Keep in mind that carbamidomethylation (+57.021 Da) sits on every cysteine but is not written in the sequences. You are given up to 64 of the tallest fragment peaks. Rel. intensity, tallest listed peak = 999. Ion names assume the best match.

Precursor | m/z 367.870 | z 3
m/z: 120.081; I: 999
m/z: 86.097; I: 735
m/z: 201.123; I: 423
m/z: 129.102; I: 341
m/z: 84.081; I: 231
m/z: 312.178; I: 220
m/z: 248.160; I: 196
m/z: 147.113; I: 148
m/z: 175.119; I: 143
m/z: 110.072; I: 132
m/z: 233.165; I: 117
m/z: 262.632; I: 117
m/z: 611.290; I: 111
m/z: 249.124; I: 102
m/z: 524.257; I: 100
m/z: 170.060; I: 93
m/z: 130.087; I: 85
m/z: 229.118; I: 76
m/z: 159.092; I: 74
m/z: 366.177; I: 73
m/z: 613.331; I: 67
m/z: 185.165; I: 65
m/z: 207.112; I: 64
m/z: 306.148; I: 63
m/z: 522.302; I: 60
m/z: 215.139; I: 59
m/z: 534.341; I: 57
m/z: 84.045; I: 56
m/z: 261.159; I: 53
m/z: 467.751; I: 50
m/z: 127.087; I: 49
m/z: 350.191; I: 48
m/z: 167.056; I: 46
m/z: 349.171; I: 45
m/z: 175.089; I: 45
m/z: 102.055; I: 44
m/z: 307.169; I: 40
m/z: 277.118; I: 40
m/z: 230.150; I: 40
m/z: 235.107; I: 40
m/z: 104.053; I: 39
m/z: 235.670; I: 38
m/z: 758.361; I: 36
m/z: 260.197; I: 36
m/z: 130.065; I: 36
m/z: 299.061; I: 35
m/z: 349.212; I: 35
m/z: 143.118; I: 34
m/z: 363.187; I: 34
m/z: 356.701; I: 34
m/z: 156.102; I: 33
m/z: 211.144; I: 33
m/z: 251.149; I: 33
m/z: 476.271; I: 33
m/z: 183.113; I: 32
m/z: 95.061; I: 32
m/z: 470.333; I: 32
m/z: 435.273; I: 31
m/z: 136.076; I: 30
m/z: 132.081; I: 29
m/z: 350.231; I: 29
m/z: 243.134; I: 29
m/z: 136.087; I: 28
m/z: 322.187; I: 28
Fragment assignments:
m/z 147.113: y1 +K
m/z 248.160: y2 +T
m/z 363.187: y3 +D
m/z 476.271: y4 +I
m/z 613.331: y5 +H
m/z 307.169: y5++
m/z 356.701: y6++ +V
m/z 277.118: b2 +FE
m/z 129.102: y1-H2O
m/z 130.087: y1-NH3
m/z 230.150: y2-H2O
m/z 249.124: a2
m/z 201.123: int. ID-CO
m/z 215.139: int. EL-CO
m/z 229.118: int. ID
m/z 243.134: int. EL
m/z 251.149: int. HI
m/z 366.177: int. HID
m/z 84.045: immonium E-H2O
m/z 84.081: immonium K-NH3
m/z 86.097: immonium L/I
m/z 102.055: immonium E
m/z 110.072: immonium H
m/z 120.081: immonium F
Candidate: FELVHIDTK
Certainty: 0.99
Could also be: none in contention
Monoisotopic mass: 1100.5866 Da | Intensity explained: 64% | Cleavages seen: 7 of 8 | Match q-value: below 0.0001 | Neutral mass: 1100.588 Da | Order not fixed by the main ion series: F1-E2

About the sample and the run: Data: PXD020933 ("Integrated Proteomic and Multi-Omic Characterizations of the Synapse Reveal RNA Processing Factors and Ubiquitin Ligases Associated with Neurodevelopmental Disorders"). Organisms in this study: Homo sapiens and Mus musculus. Experimental condition: strain: hiPSC-derived induced neurons; material: induced neurons; time: 3 weeks; extract: postsynaptic density fraction. Digestion: trypsin. For these measurements the instrument was Q Exactive and fragmentation was done by HCD.